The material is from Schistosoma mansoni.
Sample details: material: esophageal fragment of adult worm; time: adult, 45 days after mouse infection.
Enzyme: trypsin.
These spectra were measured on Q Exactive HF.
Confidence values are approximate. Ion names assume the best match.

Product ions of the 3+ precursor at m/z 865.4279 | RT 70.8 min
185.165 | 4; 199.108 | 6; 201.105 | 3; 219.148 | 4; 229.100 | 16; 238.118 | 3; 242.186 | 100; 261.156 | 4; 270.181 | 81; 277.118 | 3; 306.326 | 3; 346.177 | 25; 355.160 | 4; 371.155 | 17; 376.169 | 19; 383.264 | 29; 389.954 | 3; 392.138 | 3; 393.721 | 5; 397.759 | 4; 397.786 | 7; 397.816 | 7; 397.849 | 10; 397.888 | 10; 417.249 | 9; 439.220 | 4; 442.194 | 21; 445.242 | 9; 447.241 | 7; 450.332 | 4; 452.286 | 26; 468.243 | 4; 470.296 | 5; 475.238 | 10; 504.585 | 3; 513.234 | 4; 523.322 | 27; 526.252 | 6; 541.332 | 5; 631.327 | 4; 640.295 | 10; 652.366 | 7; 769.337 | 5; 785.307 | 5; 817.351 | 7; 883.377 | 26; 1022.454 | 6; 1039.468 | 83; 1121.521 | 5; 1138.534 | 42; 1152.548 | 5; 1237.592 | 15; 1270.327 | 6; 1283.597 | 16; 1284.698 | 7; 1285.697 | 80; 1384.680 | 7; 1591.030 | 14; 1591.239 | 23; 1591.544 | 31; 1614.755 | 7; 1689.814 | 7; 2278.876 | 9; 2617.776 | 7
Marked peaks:
y3 +YEK: 439.220
y4 +S: 526.252
y5 +N: 640.295
y6 +E: 769.337
y7 +N: 883.377
y7 2+: 442.194
y9 +GV: 1039.468
y10 +V: 1138.534
y11 +V: 1237.592
y12 +F: 1384.680
b2 +[+57.0215]-VI: 270.181
b3 +I: 383.264
b4 +S: 470.296
b5 +A: 541.332
y6-H2O 2+: 376.169
y9-NH3: 1022.454
y10-NH3: 1121.521
b4-H2O: 452.286
b5-H2O: 523.322
a2: 242.186
internal-PM-CO: 201.105
internal-PM: 229.100
internal-ADAP: 355.160
internal-PSAD: 371.155
internal-PMFV: 475.238
internal-PMFVVG: 631.327
Sequence: [+57.0215]-VIISAPSADAPMFVVGVNENSYEK
Certainty: leaning
Measured neutral mass: 2593.262 Da